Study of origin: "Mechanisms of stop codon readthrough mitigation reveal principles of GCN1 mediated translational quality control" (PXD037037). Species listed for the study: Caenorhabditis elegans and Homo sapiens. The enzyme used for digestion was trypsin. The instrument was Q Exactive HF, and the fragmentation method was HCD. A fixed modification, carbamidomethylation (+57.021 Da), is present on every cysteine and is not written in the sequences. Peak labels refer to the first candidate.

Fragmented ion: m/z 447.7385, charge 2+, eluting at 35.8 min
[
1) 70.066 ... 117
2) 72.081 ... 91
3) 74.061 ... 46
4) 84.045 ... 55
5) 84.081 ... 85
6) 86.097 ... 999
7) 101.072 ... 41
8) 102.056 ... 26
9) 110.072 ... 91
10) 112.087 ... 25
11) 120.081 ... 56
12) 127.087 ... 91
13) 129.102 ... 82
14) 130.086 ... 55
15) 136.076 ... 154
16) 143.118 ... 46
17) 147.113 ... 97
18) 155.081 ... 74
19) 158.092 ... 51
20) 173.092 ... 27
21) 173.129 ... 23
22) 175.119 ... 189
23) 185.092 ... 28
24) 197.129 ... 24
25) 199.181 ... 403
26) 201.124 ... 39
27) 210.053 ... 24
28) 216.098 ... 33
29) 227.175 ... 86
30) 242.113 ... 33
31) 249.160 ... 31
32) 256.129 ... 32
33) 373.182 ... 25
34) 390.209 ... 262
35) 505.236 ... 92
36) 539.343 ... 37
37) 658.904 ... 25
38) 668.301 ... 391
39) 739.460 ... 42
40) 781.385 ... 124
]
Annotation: 175.119 is y1 | 390.209 is y3 | 505.236 is y4 | 668.301 is y5 | 781.385 is y6 | 227.175 is b2 | 158.092 is y1-NH3 | 373.182 is y3-NH3 | 199.181 is a2 | 216.098 is internal-SQ | 84.045 is immonium Q-NH3 | 86.097 is immonium L/I | 101.072 is immonium Q | 112.087 is immonium R-NH3 | 136.076 is immonium Y
Best match: ILYDSQR
Assignment confidence: firm, 99%
Chemical formula: C39H63N11O13
Mass error: +2.0 ppm
Cleavages seen: 5 of 6
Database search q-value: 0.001